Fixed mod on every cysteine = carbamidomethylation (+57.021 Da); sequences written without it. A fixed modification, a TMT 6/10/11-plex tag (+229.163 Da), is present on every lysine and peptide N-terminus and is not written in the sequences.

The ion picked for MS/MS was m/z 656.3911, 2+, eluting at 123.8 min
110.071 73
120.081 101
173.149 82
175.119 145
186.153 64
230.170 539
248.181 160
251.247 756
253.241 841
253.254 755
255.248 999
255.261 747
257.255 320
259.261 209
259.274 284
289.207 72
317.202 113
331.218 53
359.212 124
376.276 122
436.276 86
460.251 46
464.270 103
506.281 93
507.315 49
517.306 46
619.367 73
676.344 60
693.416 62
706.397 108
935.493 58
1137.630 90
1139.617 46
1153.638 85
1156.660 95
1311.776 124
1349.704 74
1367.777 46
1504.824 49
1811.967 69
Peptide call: EFISVMK
Confidence: 90%
Elemental formula: C55[13C]8H104N10[15N]2O15S; Error: +0.2 ppm; Bonds covered: 6 of 6; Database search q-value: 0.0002; From protein: EF-hand domain-containing protein (MGAL_10B050370, A0A8B6DXN5); Neutral mass: 1310.768 Da
Matched peaks: 120.081 imm F, 230.170 tag ion, 331.218 a_1, 359.212 b_1, 376.276 y_1, 506.281 b_2, 507.315 y_2, 619.367 b_3, 693.416 y_4, 706.397 b_4, 1311.776 prec

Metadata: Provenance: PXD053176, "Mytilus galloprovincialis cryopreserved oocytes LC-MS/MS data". Sample source (organism): Mytilus galloprovincialis. enzyme=trypsin. The mass spectrometer used for acquisition was LTQ Orbitrap Elite.